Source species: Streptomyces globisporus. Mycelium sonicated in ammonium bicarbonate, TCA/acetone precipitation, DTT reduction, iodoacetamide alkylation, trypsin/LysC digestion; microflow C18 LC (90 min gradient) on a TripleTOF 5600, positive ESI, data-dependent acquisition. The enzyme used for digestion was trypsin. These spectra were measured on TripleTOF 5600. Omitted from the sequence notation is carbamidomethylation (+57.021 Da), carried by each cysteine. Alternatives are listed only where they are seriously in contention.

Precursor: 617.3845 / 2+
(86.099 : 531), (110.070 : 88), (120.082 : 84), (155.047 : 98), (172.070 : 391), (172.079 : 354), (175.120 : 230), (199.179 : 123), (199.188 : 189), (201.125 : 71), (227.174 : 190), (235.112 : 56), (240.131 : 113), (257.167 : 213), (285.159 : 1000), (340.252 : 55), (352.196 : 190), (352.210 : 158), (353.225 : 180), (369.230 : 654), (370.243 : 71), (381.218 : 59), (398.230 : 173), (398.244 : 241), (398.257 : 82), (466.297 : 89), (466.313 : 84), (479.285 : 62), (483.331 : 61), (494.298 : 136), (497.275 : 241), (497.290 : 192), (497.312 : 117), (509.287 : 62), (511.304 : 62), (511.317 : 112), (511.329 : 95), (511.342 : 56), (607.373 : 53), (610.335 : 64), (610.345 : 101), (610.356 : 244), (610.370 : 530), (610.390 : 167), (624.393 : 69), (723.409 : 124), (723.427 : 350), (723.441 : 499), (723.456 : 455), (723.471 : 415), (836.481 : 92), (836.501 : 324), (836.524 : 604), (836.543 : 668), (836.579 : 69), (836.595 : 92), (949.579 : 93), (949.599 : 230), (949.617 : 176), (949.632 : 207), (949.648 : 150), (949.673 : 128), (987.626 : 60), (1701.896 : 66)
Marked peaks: 175.12 is y1 | 369.23 is y3 | 497.29 is y4 | 610.37 is y5 | 723.46 is y6 | 836.54 is y7 | 949.62 is y8 | 172.07 is b2 | 285.16 is b3 | 398.24 is b4 | 511.33 is b5 | 352.20 is y3-NH3 | 155.05 is b2-NH3 | 381.22 is b4-NH3 | 494.30 is b5-NH3 | 257.17 is a3 | 483.33 is a5 | 86.10 is immonium L/I
Peptide call: GNLLILIQPPR
Reliability: 0.99
Chemical formula: C57H100N16O14
Theoretical neutral mass: 1232.7605 Da
Explained intensity: 46%
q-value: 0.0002
Observed mass: 1232.754 Da